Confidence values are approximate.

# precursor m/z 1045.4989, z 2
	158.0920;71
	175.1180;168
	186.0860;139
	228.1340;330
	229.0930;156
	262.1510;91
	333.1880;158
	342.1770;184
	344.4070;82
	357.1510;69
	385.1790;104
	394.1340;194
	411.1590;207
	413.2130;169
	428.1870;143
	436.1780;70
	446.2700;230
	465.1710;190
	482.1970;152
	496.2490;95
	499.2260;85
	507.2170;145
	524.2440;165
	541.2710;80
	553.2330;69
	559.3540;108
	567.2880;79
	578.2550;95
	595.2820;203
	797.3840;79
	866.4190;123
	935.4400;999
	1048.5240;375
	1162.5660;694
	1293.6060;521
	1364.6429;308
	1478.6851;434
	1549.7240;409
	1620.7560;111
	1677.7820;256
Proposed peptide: INNAGAANAM(+15.99)NLCCT(-18.01)ALLASR
How sure: 0.80
Precursor neutral mass: 2088.983 Da
Assigned peaks:
158.0920	y1-NH3
175.1180	y1
186.0860	internal NA
228.1340	b2
229.0930	internal NN
262.1510	y2
333.1880	y3
342.1770	b3
357.1510	internal NNAG
413.2130	b4
446.2700	y4
524.2440	b6-NH3
541.2710	b6
559.3540	y5
595.2820	b7-NH3
797.3840	b9
1293.6060	y12
1364.6429	y13
1478.6851	y14
1549.7240	y15
1620.7560	y16
1677.7820	y17

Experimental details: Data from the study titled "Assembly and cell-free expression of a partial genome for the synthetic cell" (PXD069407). Sample conditions: material: cell-free expression reaction (PURE system); time: 16 h at 37 °C; extract: tryptic digest. Protein cleavage by trypsin. The measurements were made on Q Exactive.